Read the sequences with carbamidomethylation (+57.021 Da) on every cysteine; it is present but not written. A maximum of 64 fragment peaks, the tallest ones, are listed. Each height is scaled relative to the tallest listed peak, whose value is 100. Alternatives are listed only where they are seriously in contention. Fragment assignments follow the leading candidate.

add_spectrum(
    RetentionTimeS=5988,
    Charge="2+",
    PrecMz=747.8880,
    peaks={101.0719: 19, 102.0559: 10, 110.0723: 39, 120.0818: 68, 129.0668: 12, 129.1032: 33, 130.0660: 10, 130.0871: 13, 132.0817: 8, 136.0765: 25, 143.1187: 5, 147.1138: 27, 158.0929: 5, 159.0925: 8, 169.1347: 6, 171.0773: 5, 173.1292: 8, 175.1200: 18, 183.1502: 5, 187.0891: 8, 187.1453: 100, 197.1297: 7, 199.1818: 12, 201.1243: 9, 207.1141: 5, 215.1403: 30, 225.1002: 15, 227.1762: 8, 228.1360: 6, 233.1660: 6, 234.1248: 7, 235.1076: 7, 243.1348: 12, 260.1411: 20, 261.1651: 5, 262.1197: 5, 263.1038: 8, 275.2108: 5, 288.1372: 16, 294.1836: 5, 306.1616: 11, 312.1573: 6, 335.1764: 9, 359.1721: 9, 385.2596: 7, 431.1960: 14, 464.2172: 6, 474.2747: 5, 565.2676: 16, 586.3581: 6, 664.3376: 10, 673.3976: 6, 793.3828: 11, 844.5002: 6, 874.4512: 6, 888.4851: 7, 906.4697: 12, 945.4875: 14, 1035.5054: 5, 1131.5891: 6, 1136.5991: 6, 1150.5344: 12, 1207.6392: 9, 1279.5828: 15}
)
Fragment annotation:
147.1138	y1 +K
474.2747	y4 +NNV
844.5002	y8
1136.5991	y10 +YE
1207.6392	y11 +A
288.1372	b2 +TW
359.1721	b3 +A
129.1032	y1-H2O
130.0871	y1-NH3
260.1411	a2
102.0559	Imm-E
136.0765	Imm-Y
159.0925	Imm-W
Leading candidate: TWAYESGLLNNVK
Match confidence: fairly confident
Mods: none
Monoisotopic mass: 1493.7514 Da
Precursor error: +6.7 ppm
Intensity explained: 22%
Organism: Candida albicans
Further peaks fit a co-eluting peptide: TLEDELEVTEGMK/2 at m/z 747.36, with b2 215.1403, y3 335.1764, y4 464.2172, y5 565.2676, y6 664.3376, y7 793.3828, y8 906.4697, y9 1035.5054, y10 1150.5344, y11 1279.5828

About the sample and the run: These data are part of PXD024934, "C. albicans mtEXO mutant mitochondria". Species: Candida albicans. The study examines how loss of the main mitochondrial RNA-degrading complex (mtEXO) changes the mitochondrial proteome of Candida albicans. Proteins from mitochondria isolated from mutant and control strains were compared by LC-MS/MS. Sample details: material: isolated mitochondria; extract: FASP trypsin digest. The peptides come from proteins digested with trypsin. How were the spectra acquired? On LTQ Orbitrap Elite, using HCD.